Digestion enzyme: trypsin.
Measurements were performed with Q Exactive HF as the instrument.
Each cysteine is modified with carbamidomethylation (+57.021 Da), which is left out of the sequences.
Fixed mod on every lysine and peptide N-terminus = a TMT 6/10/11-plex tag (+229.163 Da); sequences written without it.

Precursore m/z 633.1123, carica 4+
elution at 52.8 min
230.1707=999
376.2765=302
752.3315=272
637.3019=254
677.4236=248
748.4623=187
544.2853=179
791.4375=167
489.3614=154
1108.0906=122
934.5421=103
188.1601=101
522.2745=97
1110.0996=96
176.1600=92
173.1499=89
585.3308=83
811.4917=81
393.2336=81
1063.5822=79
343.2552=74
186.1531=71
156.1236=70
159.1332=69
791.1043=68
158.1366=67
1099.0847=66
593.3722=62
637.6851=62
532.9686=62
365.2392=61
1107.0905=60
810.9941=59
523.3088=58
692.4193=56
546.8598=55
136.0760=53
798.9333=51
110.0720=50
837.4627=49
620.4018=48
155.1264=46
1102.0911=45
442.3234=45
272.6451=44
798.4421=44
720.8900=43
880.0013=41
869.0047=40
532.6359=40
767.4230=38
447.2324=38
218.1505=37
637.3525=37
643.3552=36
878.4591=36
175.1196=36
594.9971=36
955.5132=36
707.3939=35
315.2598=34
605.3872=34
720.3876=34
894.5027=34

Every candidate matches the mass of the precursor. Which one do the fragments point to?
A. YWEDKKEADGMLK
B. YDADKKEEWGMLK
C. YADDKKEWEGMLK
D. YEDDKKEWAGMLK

YEDDKKEWAGMLK, listed as D.

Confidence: confident
Peak assignments: immonium Y at 136.08, intact tag at 230.17, a(1)+ at 365.24, y(1)+ at 376.28, b(1)+ at 393.23, y(2)+ at 489.36, b(2)+ at 522.27, b(7)+++ at 532.64, b(7)+++ 13C at 532.97, y(9)+++ at 593.37, y(3)+ at 620.40, b(3)+ at 637.30, b(10)+++ at 637.35, b(10)+++ 13C at 637.69, y(4)+ at 677.42, y(5)+ at 748.46, b(4)+ at 752.33, b(7)++ at 798.44, y(6)+ at 934.54, b(10)++ at 955.51, y(7)+ at 1063.58